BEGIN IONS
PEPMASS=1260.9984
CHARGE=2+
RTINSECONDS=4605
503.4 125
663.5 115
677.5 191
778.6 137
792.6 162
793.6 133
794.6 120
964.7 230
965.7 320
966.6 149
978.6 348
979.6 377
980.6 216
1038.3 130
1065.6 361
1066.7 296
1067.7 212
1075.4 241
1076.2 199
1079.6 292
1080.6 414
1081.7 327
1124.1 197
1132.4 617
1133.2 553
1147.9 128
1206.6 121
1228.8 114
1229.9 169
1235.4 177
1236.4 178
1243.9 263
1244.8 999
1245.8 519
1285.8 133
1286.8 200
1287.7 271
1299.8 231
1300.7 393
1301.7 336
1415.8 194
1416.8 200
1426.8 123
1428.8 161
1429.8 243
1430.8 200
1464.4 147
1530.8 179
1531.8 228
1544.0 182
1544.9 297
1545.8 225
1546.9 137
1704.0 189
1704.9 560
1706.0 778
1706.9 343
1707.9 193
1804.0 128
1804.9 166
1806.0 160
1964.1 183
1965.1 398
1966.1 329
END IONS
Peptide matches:
* C(cam)VNGQC(cam)VC(cam)DEGYTGEDC(pam)SQLR	40%
Peaks accounted for:
* 503.4 = y(4)+
* 677.5 = y(5)+ +C(pam)
* 792.6 = y(6)+ +D
* 1079.6 = y(9)+ +TGE
* 1299.8 = y(11)+ +GY
* 1428.8 = y(12)+ +E
* 1704.0 = y(14)+ +C(cam)D
* 1075.4 = b(9)-H2O+
* 978.6 = y(8)+ or b(8)+
* 1065.6 = a(9)+ or y(18)-H2O++
* 1544.0 = y(13)+ or b(13)+

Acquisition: The biological material was derived from Homo sapiens. The proteins had been digested by trypsin. The technique used to fragment the peptides was CID. Fragment masses are of low resolution, good to about 0.5 m/z.